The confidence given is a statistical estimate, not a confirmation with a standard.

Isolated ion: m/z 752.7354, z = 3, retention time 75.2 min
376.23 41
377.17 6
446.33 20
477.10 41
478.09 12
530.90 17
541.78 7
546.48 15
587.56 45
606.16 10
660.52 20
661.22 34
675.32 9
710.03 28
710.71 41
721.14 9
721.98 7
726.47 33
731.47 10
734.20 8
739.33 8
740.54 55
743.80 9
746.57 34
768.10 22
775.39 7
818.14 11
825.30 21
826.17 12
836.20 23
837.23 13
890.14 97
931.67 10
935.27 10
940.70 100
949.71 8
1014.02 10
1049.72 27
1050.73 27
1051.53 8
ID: [TMT6plex]-SFANEEEEAEVFLRK[TMT6plex] [strong]
Mods: a TMT 6/10/11-plex tag on the N-terminus and a TMT 6/10/11-plex tag on K15 | Monoisotopic mass: 2255.1840 Da | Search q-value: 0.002 | Taxon: Mus musculus | Precursor neutral mass: 2255.184 Da | Order not fixed by the main ion series: S1-E6, A9-R14
Labelled peaks: 940.70 = b14(2+) | 376.23 = y1 | 446.33 = b2-H2O or y5(2+) | 546.48 = y7(2+) | 675.32 = y9(2+) | 775.39 = y4-NH3 | 377.17 = y1 isotope

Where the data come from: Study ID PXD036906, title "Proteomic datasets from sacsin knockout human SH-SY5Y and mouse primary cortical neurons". The biological source of the sample is Mus musculus. The protease used was trypsin. MS2 fragmentation method: CID. Fragment tolerance: 0.5 m/z.